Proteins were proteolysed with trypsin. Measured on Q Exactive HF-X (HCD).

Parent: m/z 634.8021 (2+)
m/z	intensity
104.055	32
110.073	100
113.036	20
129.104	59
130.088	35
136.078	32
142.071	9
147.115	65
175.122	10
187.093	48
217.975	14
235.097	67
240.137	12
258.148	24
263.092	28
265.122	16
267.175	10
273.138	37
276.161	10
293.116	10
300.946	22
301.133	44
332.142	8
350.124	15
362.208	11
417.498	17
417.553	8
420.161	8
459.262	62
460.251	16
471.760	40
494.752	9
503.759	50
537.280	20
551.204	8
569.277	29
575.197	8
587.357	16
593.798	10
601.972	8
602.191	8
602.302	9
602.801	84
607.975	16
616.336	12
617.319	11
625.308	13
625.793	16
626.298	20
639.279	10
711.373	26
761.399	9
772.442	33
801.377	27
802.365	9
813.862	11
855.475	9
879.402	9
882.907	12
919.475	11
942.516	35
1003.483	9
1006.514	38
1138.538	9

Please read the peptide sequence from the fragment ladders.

At charge 2+, a precursor m/z of 634.8021 gives a neutral mass of 1267.590 Da.

For the y series, read from the C-terminus and start from water plus a proton (19.018):
y1 147.115: +128.097 = K
y3 362.208: +215.093 = possibly N + T, or Q + S (order not shown)
y4 459.262: +97.054 = P
y5 587.357: +128.095 = K
y7 772.442: +185.085 = possibly A + N, or G + Q (order not shown)
y8 919.475: +147.033 = M(+15.99)
y9 1006.514: +87.039 = S
Going from the last y ion to the whole peptide (MH+): 262.08 = possibly D + F, or M + M (order not shown)

b ladder, read from the N-terminal end, beginning with a proton (1.007):
b2 263.092: +262.085 = possibly D + F, or M + M (order not shown)
b3 350.124: +87.032 = S

Combined: [gap 262.085]SM(ox)[gap 185.085]KP[gap 215.093]K. These steps give only the mass of each gap.

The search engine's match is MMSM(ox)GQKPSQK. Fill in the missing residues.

Gap 262.085 -> MM (262.081)
Gap 185.085 -> GQ (185.080)
Gap 215.093 -> SQ (215.091)
Its calculated mass is 1267.572 Da, and the precursor gives 1267.590.

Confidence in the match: 0.99
Ions assigned:
M immonium 104.055
y1-H2O+ 129.104
y1-NH3+ 130.088
y1+ 147.115
a2+ 235.097
y2-NH3+ 258.148
b2+ 263.092
b3+ 350.124
y3+ 362.208
int(SM(ox)GQ) 420.161
y4+ 459.262
y9-CH4SO++ 471.760
y9-H2O++ 494.752
y9++ 503.759
y10-CH4SO++ 537.280
y10++ 569.277
y5+ 587.357
precursor-CH4SO++ 602.801
precursor-H2O++ 625.793
precursor-H2O++ 13C 626.298
y7+ 772.442
y8-CH4SO+ 855.475
y8+ 919.475
y9-CH4SO+ 942.516
y9+ 1006.514